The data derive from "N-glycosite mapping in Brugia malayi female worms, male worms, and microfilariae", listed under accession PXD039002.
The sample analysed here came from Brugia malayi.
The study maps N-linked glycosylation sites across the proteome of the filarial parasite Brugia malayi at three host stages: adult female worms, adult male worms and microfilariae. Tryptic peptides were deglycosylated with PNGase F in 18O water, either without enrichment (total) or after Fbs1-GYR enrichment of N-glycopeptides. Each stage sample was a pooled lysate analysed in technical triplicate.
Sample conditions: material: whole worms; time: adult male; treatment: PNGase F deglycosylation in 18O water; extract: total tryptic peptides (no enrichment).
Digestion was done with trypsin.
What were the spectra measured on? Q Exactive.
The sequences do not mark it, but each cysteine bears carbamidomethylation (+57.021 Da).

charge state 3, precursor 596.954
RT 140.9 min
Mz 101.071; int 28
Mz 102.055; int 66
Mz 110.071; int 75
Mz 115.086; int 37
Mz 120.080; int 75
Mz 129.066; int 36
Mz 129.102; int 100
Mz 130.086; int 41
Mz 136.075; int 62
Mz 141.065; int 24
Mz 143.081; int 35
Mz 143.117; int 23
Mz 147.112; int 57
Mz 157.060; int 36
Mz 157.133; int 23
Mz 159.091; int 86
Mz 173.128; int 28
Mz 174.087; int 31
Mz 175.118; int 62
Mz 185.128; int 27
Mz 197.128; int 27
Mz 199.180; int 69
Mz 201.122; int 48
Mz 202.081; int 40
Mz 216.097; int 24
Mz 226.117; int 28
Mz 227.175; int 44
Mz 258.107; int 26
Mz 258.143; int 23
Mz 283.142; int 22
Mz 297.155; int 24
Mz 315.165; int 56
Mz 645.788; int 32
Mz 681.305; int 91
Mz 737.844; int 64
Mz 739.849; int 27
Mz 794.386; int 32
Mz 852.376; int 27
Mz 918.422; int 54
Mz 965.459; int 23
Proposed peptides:
* NSLIAGEWGNEEREGK	high
Chemical formula: C75H117N23O28; Explained intensity: 46%; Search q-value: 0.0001; Observed mass: 1787.840 Da; Order not fixed by the main ion series: N1-S2, G6-W8, G9-G15
Marked peaks: 102.055 = imm(E); 129.102 = y1-H2O; 130.086 = y1-NH3; 147.112 = y1; 159.091 = imm(W); 174.087 = a2; 202.081 = b2; 258.107 = internal-AGE; 297.155 = b3-H2O; 315.165 = b3; 645.788 = y11++; 681.305 = y12++; 737.844 = y13++; 794.386 = y14++; 918.422 = y8